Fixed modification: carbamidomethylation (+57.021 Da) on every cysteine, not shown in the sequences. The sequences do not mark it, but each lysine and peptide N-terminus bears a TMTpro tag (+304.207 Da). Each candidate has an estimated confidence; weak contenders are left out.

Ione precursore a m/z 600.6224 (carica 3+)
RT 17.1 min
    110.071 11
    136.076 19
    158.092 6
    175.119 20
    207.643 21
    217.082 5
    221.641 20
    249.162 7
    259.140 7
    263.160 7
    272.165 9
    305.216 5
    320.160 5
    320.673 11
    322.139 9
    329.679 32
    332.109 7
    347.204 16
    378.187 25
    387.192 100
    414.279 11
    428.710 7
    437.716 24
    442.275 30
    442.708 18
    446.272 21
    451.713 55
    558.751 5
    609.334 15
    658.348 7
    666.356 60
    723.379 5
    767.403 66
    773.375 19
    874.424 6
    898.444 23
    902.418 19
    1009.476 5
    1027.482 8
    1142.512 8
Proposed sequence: HTDDEMTGYVATR 99%
Modified residues: only the fixed ones; Monoisotopic mass: 1798.8481 Da; Precursor error: -1.5 ppm; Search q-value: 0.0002; Protein match: Mitogen-activated protein kinase 14 (MAPK14, Q16539); Location: 174-186; Protein's organism: Homo sapiens; Neutral mass: 1798.845 Da; Stretches of unproven order: A11-T12
Assigned peaks: y1 at 175.12, y3 at 347.20, y4 at 446.27, y5 at 609.33, y6 at 666.36, y7 at 767.40, y8 at 898.44, y9 at 1027.48, y10 at 1142.51, b1 at 442.28, b1(2+) at 221.64, b2(2+) at 272.17, b3 at 658.35, b3(2+) at 329.68, b4 at 773.38, b4(2+) at 387.19, b5 at 902.42, b5(2+) at 451.71, y1-NH3 at 158.09, y2-NH3 at 259.14, y9-H2O at 1009.48, b2-H2O(2+) at 263.16, b3-H2O(2+) at 320.67, b4-H2O(2+) at 378.19, b5-H2O(2+) at 442.71, b7-H2O(2+) at 558.75, a1 at 414.28, a5 at 874.42, internal TD at 217.08, internal GYV at 320.16, internal TGY at 322.14, internal TDD at 332.11, imm. H at 110.07, imm. Y at 136.08, tag ion at 305.22

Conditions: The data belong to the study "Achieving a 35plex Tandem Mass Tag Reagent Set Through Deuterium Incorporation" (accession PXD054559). The sample is from Homo sapiens. The sample: material: cells. Protein digestion was performed with trypsin. The spectra were recorded with HCD fragmentation.